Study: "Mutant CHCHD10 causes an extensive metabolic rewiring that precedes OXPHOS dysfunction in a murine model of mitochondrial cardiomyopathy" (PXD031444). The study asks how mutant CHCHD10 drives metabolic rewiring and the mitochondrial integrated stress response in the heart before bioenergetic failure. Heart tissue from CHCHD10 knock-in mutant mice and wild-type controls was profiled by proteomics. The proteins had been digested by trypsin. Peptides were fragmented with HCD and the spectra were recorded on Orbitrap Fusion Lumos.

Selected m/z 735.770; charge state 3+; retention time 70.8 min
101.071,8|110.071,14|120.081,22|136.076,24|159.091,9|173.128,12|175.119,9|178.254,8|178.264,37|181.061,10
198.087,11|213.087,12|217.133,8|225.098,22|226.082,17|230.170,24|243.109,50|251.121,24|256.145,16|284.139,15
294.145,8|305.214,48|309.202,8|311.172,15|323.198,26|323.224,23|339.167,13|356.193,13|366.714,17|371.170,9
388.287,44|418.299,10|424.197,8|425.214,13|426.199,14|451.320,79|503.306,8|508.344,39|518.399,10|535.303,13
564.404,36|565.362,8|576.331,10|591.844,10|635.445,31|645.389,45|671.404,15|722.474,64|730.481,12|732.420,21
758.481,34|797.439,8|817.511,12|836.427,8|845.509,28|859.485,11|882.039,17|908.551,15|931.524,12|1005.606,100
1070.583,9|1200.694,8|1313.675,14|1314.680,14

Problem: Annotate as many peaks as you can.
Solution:
- y1 +K(tmtpro), 451.32
- y2 +L, 564.40
- y3 +A, 635.45
- y4 +S, 722.47
- y5 +W, 908.55
- y6 +P, 1005.61
- y6^2, 503.31
- y10^2, 882.04
- b2 +QN, 243.11
- b3 +I, 356.19
- b8, 1200.69
- b2-18, 225.10
- b2-17, 226.08
- b3-17, 339.17
- b4-18, 425.21
- b4-17, 426.20
- b7-17, 1070.58
- b7-18^2, 535.30
- b8-18^2, 591.84
- a1, 101.07
- internal-PD, 213.09
- internal-PW-28, 256.15
- internal-PW, 284.14
- internal-PWS, 371.17
- internal-PDK(tmtpro), 645.39
- internal-SPDK(tmtpro), 732.42
- imm. W, 159.09
- intact tag, 305.21

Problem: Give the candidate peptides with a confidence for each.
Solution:
#1 QNISPDK(tmtpro)IPWSALK(tmtpro) (prob. 99%)

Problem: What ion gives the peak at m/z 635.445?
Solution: At m/z 635.445 the ion is y3, which denotes the last 3 residues (ALK), charge 1+.

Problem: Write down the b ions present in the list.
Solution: b2, b3 and b8.

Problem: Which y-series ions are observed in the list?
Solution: y1, y2, y3, y4, y5, y6 and y10.

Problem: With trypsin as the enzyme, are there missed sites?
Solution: 1, namely after K7.